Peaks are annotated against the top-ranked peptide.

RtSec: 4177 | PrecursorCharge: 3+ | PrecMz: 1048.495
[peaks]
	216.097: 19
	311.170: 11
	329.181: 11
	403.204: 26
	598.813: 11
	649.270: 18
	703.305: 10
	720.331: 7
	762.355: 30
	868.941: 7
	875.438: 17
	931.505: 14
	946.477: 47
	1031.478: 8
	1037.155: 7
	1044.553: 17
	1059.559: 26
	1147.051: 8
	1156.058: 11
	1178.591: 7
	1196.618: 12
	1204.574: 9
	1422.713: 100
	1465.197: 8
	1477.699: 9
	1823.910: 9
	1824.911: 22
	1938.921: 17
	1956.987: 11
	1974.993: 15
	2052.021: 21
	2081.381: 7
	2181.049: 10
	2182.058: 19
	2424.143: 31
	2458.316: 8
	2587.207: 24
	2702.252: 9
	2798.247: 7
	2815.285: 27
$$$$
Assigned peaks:
| m/z | ion |
|---|---|
| 403.204 | y4 |
| 649.270 | y6 |
| 762.355 | y7 |
| 875.438 | y8 |
| 946.477 | y9 |
| 1059.559 | y10 |
| 1196.618 | y11 |
| 598.813 | y11 2+ |
| 1422.713 | y13 |
| 868.941 | y16 2+ |
| 1823.910 | y17 |
| 1938.921 | y18 |
| 2052.021 | y19 |
| 2181.049 | y20 |
| 2424.143 | y22 |
| 2587.207 | y23 |
| 2815.285 | y25 |
| 216.097 | b2 |
| 329.181 | b3 |
| 720.331 | b6 |
| 311.170 | b3-H2O |
| 703.305 | b6-NH3 |
| 2182.058 | y20 isotope |
Leading candidate: NTINNYNEELDSSNIPEHIAIIMDGNGR
Posterior probability: 0.99
Alternatives: n/a
PTMs: none
Molecular formula: C131H207N39O49S
Monoisotopic mass: 3142.4626 Da
Matched intensity: 74%
Backbone bonds with an ion: 17 of 27
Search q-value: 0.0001
From protein: Isoprenyl transferase (uppS, P60476)
Location: 10-37
Neutral mass: 3142.463 Da
Order taken from the database: N1-T2, N7-E8, S13-I15, P16-E17, M23-D24, G25-R28

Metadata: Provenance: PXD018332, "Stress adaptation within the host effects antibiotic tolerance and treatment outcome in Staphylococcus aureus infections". Sample: Staphylococcus aureus. Sample details: extract: insoluble protein fraction, trypsin digest. The peptides come from proteins digested with trypsin. Recorded on Q Exactive.